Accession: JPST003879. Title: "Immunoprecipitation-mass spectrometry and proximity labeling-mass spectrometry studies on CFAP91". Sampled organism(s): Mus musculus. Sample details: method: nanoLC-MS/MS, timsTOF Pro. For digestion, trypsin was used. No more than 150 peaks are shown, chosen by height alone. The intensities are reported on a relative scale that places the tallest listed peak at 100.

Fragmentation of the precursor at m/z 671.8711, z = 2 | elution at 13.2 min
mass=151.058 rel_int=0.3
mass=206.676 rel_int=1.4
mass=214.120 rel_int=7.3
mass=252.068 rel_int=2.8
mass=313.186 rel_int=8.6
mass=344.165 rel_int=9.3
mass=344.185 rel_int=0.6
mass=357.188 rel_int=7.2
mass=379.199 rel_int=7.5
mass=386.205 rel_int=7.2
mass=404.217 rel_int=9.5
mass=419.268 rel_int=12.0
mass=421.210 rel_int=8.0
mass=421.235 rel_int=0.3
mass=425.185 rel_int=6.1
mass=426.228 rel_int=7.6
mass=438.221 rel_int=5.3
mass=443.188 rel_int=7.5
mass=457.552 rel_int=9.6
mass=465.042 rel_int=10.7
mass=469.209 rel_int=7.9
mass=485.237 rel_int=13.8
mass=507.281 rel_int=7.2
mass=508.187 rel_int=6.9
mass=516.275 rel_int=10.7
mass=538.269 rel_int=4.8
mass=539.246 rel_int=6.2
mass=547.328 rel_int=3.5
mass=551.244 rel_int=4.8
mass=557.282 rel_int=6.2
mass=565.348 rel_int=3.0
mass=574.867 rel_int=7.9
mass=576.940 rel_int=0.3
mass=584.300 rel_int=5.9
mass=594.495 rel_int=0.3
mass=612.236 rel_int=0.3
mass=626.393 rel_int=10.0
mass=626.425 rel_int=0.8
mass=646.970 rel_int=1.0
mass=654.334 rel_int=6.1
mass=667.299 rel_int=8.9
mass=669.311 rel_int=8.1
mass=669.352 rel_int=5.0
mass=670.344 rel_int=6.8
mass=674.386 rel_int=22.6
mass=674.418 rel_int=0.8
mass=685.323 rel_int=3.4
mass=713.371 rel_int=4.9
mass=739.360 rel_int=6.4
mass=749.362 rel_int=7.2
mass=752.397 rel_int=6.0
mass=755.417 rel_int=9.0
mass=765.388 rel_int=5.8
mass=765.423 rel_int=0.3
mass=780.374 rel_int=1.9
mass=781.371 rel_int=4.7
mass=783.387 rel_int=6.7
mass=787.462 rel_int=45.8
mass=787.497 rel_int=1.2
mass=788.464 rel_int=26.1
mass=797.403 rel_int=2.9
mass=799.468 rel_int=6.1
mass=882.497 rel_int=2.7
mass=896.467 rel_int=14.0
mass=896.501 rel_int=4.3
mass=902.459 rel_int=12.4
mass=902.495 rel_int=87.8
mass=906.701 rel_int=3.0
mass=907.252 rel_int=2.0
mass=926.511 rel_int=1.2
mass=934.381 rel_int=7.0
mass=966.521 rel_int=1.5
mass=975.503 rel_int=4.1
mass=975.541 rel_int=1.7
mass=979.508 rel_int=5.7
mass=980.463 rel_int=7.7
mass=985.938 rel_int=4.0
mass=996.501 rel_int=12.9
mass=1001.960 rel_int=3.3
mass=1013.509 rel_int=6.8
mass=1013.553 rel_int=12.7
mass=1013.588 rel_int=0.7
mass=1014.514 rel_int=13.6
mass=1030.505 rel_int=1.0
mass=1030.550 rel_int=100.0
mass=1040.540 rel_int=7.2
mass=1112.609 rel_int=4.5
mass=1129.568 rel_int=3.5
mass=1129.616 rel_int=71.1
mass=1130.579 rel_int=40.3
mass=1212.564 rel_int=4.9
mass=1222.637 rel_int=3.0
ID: [+57.0215]-GVVQDLQQAISK, probability 30%
Precursor neutral mass: 1341.728 Da
Annotation: b(2) 214.120, b(3) 313.186, b(5)-H2O 538.269, b(5)-NH3 539.246, b(6) 669.352, y(6) 674.386, b(7)-NH3 780.374, y(7) 787.462, y(7) M+1 788.464, b(7) 797.403, y(8) 902.495, b(9) 996.501, y(9)-NH3 1013.509, y(9) 1030.550, y(10)-NH3 1112.609, y(10) 1129.616